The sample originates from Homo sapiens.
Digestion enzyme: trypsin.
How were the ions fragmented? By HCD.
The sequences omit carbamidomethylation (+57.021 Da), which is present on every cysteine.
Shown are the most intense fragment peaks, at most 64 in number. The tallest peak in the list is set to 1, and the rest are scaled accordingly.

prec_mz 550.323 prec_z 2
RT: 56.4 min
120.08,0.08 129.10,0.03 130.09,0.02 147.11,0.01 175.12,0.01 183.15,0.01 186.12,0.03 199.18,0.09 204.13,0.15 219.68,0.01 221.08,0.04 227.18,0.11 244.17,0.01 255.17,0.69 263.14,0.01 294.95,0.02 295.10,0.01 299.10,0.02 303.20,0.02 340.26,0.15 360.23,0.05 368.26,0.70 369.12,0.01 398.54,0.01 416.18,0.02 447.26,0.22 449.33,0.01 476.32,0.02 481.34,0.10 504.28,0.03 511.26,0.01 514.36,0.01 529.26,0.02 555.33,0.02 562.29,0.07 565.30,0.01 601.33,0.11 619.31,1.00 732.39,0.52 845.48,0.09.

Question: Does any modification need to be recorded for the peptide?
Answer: Yes, it bears acetylation on the N-terminus.

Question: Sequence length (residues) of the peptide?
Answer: It contains 11 residues.

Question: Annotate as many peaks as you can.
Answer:
* 147.11 = y1 +K
* 204.13 = y2 +G
* 303.20 = y3 +V
* 360.23 = y4 +G
* 447.26 = y5 +S
* 562.29 = y6 +D
* 619.31 = y7 +G
* 732.39 = y8 +L
* 845.48 = y9 +I
* 255.17 = b2 +[+42.0106]-VI
* 368.26 = b3 +I
* 481.34 = b4 +L
* 129.10 = y1-H2O
* 130.09 = y1-NH3
* 186.12 = y2-H2O
* 227.18 = a2
* 340.26 = a3

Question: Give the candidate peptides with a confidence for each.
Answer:
#1 [+42.0106]-VIILGDSGVGK (high)

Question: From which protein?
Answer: Ras-related protein Rab-7a (RAB7A, P51149), residues 11 to 21.

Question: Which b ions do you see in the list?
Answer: b2, b3 and b4.

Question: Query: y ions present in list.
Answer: y1, y2, y3, y4, y5, y6, y7, y8 and y9.